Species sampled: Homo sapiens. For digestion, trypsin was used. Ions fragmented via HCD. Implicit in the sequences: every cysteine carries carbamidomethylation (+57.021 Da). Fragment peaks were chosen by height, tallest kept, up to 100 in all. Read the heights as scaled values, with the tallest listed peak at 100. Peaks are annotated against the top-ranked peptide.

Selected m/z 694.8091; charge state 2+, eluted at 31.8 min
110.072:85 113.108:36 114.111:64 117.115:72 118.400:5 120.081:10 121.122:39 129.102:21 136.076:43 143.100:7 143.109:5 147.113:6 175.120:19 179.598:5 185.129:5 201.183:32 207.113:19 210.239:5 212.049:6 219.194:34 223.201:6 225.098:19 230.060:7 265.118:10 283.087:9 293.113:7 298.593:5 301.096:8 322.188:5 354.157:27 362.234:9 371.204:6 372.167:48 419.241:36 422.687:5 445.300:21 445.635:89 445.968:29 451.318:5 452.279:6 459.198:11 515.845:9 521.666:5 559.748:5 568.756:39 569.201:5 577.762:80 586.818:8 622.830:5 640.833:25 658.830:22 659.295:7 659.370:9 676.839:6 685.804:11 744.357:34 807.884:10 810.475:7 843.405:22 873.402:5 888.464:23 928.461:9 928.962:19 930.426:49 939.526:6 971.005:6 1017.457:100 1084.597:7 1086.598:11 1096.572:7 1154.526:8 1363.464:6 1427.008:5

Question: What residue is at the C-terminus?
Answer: Arginine, symbol R.

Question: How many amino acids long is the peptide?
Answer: The peptide has 12 residues.

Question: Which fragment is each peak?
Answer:
110.07  immonium H
120.08  immonium F
136.08  immonium Y
175.12  y1
207.11  a2
225.10  internal-HS
322.19  y2
354.16  b3-H2O
372.17  b3
419.24  y3
459.20  b4
568.76  y10-H2O^2
577.76  y10^2
659.30  y11^2
685.80  parent-H2O^2
744.36  y6
873.40  y7
930.43  y8
1017.46  y9
1154.53  y10

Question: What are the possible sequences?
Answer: AYHSGEGHMPFR
ID confidence: 99%

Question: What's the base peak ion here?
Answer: m/z 1017.457 is identified as y9, representing the last 9 residues (SGEGHMPFR), charge 1+.

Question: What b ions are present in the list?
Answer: b3 and b4.

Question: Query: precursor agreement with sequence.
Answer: m/z calculated: 694.8119. Resulting error: -4.0 ppm.